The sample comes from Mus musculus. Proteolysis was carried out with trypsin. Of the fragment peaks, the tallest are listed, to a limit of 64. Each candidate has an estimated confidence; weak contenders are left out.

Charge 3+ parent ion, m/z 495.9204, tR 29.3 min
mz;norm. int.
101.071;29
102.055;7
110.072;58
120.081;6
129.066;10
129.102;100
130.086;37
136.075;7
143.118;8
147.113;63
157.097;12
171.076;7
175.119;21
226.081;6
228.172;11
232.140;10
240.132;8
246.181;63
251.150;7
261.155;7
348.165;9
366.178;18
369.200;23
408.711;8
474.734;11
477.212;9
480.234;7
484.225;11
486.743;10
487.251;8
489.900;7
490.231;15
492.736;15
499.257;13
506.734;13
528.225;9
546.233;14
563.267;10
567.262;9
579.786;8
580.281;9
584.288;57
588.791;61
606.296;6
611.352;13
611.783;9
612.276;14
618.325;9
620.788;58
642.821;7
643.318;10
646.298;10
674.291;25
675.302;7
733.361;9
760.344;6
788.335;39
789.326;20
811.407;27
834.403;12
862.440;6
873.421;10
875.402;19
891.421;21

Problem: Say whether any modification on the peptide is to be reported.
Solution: Yes, the peptide is modified: oxidation on M5.

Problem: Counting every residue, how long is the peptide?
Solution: Its length is 12 residues.

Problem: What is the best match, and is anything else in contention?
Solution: VRENM(ox)TQHLDVK (99%)

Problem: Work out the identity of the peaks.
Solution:
101.071,immonium Q
102.055,immonium E
110.072,immonium H
120.081,b2-NH3^2+
129.102,y1-H2O
130.086,y1-NH3
147.113,y1
228.172,y2-H2O
246.181,y2
366.178,int. HLD
499.257,b4
506.734,b8^2+
611.352,y5
611.783,b10-H2O^2+
612.276,b10-NH3^2+
620.788,b10^2+
646.298,b5
811.407,b7-CH4SO
875.402,b7

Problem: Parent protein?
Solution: Calcium-transporting ATPase (Atp2b4, E9Q828), residues 1120 to 1131.

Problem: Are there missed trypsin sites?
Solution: After R2; 1 in total.